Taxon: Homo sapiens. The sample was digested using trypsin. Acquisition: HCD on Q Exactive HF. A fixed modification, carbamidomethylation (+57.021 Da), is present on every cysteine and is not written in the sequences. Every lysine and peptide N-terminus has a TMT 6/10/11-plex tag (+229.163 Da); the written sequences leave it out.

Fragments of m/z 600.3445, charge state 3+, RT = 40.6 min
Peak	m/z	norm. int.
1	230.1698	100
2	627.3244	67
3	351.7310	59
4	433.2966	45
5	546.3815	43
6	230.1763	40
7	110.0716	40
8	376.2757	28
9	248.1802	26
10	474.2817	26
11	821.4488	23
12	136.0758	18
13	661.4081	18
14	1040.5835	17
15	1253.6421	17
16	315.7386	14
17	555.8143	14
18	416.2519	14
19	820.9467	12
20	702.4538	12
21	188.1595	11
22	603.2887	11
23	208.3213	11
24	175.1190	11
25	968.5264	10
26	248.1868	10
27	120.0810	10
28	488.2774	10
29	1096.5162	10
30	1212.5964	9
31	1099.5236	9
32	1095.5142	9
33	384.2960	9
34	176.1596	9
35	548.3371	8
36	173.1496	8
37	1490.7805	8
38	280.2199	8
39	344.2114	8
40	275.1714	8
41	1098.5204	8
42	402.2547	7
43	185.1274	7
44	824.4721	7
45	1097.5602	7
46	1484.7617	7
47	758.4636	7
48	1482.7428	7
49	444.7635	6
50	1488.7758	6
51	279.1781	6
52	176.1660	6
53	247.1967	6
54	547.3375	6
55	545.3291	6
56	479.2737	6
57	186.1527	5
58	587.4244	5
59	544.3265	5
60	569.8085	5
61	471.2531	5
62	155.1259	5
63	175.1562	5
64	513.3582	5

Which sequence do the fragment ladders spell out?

The precursor, m/z 600.3445 with charge state 3+, has neutral mass 1798.012 Da.

The y-ion series, read from the C-terminus, with a start of 19.018 (water plus a proton):
y1 376.2757: +357.2579 = K(+229.16)
y2 433.2966: +57.0209 = G
y3 546.3815: +113.0849 = L/I
y4 661.4081: +115.0266 = D
y5 824.4721: +163.0640 = Y
y7 968.5264: +144.0543 = possibly G + S (order not shown)
y8 1097.5602: +129.0338 = E
y9 1212.5964: +115.0362 = D
MH+ - last y ion: 586.42 = K(+229.16) with the terminal +229.16

b ladder as read from the N-terminus, with a proton (1.007) as the base:
b1 587.4244: +586.4171 = K(+229.16) with the terminal +229.16
b2 702.4538: +115.0294 = D
b? 1253.6421: +551.1883 = a gap of unknown composition
Last b -> MH+ - H2O (whole peptide): 527.37 = a gap of unknown composition

These singly charged ions give only part of the sequence: KDE<144.0543>YDLGK. I and L are not distinguished.

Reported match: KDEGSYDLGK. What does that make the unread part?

- GS: calculated 144.053, observed 144.0543
Peptide mass: 1798.008 Da (calculated).

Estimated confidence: 99%
Peak identities: y1 at 376.2757, y2 at 433.2966, y3 at 546.3815, y4 at 661.4081, y5 at 824.4721, y7 at 968.5264, y8 at 1097.5602, y9 at 1212.5964, b1 at 587.4244, b2 at 702.4538, b2++ at 351.7310, b3++ at 416.2519, b4++ at 444.7635, b5++ at 488.2774, b6++ at 569.8085, b7 at 1253.6421, b7++ at 627.3244, b5-H2O++ at 479.2737, immonium Y at 136.0758, cleaved tag at 230.1698